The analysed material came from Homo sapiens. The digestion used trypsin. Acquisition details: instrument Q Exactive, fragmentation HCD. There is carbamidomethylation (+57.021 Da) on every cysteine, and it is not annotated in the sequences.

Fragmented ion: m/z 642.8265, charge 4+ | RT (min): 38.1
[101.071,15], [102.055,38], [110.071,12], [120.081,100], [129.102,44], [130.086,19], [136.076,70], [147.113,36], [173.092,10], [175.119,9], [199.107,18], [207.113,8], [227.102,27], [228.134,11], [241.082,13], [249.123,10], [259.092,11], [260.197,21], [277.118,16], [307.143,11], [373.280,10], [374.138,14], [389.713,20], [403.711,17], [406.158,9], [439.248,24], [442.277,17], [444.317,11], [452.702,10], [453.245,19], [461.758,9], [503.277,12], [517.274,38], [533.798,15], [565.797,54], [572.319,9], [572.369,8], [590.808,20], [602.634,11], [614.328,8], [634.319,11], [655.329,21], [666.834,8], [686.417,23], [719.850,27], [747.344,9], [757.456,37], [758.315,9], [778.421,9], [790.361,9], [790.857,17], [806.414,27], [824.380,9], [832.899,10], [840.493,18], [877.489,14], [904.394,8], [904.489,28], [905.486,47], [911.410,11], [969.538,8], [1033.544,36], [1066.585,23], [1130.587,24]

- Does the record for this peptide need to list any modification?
  Yes, it is modified: oxidation on M15.

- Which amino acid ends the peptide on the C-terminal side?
  Lysine, K.

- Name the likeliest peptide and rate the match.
  RKTGEAYVQFEEPEM[+15.9949]ANQALLK
Certainty: 99%

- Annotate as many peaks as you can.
  imm(Q) (101.071); imm(E) (102.055); imm(F) (120.081); y1-18 (129.102); y1-17 (130.086); imm(Y) (136.076); y1 (147.113); int EP-28 (199.107); int EP (227.102); int VQ (228.134); int EE-18 (241.082); int FE-28 (249.123); int EE (259.092); y2 (260.197); int FE (277.118); y3 (373.280); int PEM[+15.9949] (374.138); b7^2 (403.711); int FEE (406.158); y4 (444.317); b8^2 (453.245); b9^2 (517.274); y10-64^2 (533.798); y10^2 (565.797); b5 (572.319); b10^2 (590.808); b11^2 (655.329); y6 (686.417); b12^2 (719.850); y7 (757.456); a7 (778.421); b7 (806.414); b14-17^2 (824.380); b14^2 (832.899); y8-64 (840.493); a8 (877.489); y8 (904.489); b8 (905.486); y9-64 (969.538); b9 (1033.544); y10-64 (1066.585); y10 (1130.587)